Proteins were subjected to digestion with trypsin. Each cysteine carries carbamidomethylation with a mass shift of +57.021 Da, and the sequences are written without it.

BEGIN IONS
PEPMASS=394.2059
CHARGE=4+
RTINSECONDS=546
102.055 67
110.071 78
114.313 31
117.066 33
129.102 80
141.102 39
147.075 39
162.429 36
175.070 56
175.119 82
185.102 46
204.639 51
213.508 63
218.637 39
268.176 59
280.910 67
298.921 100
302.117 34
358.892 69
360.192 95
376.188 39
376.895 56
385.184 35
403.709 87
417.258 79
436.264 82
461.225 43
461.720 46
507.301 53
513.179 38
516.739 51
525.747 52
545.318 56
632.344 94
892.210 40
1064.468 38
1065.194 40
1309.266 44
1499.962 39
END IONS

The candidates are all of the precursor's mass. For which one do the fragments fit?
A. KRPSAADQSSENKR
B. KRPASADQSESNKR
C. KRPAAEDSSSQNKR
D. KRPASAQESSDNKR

Answer: C (KRPAAEDSSSQNKR). Looking at matched b and y ions, we get 2 for A, 2 for B, 8 for C and 2 for D.

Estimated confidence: confident, 99%
Peak annotations: 102.055 is E immonium, 147.075 is int(SS-CO), 175.070 is int(SS), 175.119 is y1+, 218.637 is b4-NH3++, 268.176 is b2-NH3+, 360.192 is y6++, 376.188 is b7-NH3++, 403.709 is y7++, 417.258 is y3+, 436.264 is b4-NH3+, 461.225 is y8++, 507.301 is b5-NH3+, 516.739 is y9-H2O++, 525.747 is y9++, 545.318 is y4+, 632.344 is y5+